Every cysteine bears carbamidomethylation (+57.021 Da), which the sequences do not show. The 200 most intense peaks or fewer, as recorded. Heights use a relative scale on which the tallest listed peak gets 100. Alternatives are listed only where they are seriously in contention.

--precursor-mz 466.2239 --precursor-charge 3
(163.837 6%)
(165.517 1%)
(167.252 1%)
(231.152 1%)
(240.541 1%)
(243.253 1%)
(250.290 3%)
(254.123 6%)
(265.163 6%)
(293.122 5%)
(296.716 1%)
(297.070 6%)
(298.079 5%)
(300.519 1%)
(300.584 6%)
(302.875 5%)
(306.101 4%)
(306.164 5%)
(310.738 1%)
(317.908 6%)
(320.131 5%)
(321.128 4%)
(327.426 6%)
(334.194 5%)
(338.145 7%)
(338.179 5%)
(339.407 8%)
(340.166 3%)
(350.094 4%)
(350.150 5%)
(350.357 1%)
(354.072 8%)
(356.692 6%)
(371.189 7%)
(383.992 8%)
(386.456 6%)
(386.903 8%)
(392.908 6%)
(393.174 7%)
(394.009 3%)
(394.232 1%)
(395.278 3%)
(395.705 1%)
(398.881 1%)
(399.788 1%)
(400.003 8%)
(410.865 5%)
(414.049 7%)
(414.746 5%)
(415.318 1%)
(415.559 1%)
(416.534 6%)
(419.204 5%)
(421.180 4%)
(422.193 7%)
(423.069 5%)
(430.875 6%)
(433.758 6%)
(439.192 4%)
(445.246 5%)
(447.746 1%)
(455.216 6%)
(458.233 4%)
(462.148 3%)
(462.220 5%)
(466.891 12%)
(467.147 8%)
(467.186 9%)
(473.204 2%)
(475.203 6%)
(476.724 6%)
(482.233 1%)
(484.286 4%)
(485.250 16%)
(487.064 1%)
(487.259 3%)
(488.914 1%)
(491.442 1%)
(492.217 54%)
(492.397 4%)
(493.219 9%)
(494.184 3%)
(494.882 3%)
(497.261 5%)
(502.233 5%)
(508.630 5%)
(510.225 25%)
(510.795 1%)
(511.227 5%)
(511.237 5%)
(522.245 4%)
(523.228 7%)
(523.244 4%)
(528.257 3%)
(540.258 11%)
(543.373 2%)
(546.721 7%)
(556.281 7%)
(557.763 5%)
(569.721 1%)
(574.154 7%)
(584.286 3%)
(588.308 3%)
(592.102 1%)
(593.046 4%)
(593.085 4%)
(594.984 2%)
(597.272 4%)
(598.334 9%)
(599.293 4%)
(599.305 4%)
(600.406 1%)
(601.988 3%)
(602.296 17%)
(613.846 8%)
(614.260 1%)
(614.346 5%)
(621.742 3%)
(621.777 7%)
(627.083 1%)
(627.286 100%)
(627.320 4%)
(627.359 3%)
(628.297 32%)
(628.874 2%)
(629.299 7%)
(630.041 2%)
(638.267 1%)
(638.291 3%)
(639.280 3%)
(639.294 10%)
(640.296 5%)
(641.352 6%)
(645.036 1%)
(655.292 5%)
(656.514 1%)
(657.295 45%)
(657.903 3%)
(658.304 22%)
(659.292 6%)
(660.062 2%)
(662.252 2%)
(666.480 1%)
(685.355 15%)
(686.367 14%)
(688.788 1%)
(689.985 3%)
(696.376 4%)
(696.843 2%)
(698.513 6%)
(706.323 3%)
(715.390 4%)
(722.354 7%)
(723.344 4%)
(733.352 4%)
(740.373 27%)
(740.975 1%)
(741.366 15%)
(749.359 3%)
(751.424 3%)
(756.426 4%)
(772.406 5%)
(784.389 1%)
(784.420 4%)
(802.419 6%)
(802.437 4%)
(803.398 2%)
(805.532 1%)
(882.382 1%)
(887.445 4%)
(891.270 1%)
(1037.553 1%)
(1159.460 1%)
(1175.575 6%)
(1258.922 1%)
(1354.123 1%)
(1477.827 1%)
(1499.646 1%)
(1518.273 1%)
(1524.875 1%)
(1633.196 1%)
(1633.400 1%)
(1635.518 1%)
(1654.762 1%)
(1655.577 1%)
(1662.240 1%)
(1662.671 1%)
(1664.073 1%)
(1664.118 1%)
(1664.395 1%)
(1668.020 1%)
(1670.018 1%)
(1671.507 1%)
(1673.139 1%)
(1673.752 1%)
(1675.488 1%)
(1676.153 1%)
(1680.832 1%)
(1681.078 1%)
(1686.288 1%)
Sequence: AHETAFLSW[Dioxidation]FR 0.85
Formula: C65H89N17O18; Calculated monoisotopic mass: 1395.6571 Da; Mass error: -5.2 ppm; Backbone bonds with an ion: 6 of 10; Protein match: Transmembrane protein 160 (TMEM160, Q9NX00); Location: 66-76; Measured neutral mass: 1395.650 Da
Assigned peaks: 540.258 y3 | 627.286 y4 | 740.373 y5 | 887.445 y6 | 338.145 b3 | 439.192 b4 | 510.225 b5 | 657.295 b6 | 522.245 y3-H2O | 523.228 y3-NH3 | 722.354 y5-H2O | 723.344 y5-NH3 | 320.131 b3-H2O | 421.180 b4-H2O | 492.217 b5-H2O | 639.294 b6-H2O | 482.233 a5 | 629.299 a6 | 493.219 b5-H2O isotope | 511.227 b5 isotope | 640.296 b6-H2O isotope | 658.304 b6 isotope

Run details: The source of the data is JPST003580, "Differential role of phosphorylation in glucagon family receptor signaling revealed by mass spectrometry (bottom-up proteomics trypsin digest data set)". The sample under study is from Homo sapiens. Conditions of this sample: strain: FreeStyle 293-F; material: cells; treatment: glucagon (1-29); dose: 1 µM; time: 10 min. Proteins were cut into peptides with trypsin.